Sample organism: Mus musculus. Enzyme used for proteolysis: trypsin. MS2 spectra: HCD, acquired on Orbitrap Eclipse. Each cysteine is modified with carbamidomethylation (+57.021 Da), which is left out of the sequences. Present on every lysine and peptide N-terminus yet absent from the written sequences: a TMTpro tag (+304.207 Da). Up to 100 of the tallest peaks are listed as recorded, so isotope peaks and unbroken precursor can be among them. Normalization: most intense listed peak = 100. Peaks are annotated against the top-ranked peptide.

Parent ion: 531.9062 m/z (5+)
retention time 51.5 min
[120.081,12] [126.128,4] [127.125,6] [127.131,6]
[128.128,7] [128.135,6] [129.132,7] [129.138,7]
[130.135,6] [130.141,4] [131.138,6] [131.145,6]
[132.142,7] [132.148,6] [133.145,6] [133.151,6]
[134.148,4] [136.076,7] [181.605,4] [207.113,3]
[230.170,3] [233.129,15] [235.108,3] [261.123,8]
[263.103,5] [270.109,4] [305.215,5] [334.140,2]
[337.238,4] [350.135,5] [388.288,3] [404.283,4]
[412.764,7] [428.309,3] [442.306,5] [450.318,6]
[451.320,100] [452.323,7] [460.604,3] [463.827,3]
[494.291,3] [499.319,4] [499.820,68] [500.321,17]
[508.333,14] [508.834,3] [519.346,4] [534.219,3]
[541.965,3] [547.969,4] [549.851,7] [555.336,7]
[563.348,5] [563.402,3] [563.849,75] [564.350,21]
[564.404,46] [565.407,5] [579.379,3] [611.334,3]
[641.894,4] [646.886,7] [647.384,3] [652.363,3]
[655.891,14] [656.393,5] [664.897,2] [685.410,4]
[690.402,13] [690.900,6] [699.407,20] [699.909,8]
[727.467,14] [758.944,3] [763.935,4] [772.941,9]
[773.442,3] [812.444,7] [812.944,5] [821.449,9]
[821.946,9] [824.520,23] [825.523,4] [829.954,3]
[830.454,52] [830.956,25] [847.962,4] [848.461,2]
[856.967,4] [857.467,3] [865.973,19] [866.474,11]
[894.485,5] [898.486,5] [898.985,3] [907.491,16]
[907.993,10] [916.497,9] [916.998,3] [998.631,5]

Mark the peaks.
451.320 y1, 564.404 y2, 727.467 y3, 824.520 y4, 412.764 y4 2+, 404.283 b1, 337.238 b3 2+, 442.306 b5 2+, 998.631 b6, 499.820 b6 2+, 563.849 b7 2+, 655.891 b9 2+, 699.407 b10 2+, 772.941 b11 2+, 830.454 b12 2+, 865.973 b13 2+, 916.497 b14 2+, 555.336 b7-NH3 2+, 646.886 b9-H2O 2+, 690.402 b10-H2O 2+, 763.935 b11-H2O 2+, 821.449 b12-H2O 2+, 856.967 b13-H2O 2+, 907.491 b14-H2O 2+, 207.113 int SF-CO, 233.129 int PY-CO, 235.108 int SF, 261.123 int PY, 263.103 int FD, 334.140 int FDA, 350.135 int SFD, 534.219 int PSSFD, 120.081 Imm-F, 136.076 Imm-Y, 305.215 intact tag, 126.128 reporter ion, 127.125 reporter ion, 127.131 reporter ion, 128.128 reporter ion, 128.135 reporter ion, 129.132 reporter ion, 129.138 reporter ion, 130.135 reporter ion, 130.141 reporter ion, 131.138 reporter ion, 131.145 reporter ion, 132.142 reporter ion, 132.148 reporter ion, 133.145 reporter ion, 133.151 reporter ion, 134.148 reporter ion, 452.323 y1 iso1, 500.321 b6 2+ iso1, 564.350 b7 2+ iso1, 565.407 y2 iso1, 647.384 b9-H2O 2+ iso1, 656.393 b9 2+ iso1, 690.900 b10-H2O 2+ iso1, 699.909 b10 2+ iso1, 773.442 b11 2+ iso1, 821.946 b12-H2O 2+ iso1, 825.523 y4 iso1, 830.956 b12 2+ iso1, 857.467 b13-H2O 2+ iso1, 866.474 b13 2+ iso1, 907.993 b14-H2O 2+ iso1, 916.998 b14 2+ iso1

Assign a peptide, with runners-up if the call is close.
VIRPLDQPSSFDATPYIK
Reliability: 99%

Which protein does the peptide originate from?
Cullin-associated NEDD8-dissociated protein 1 (Cand1, Q6ZQ38), residues 549 to 566.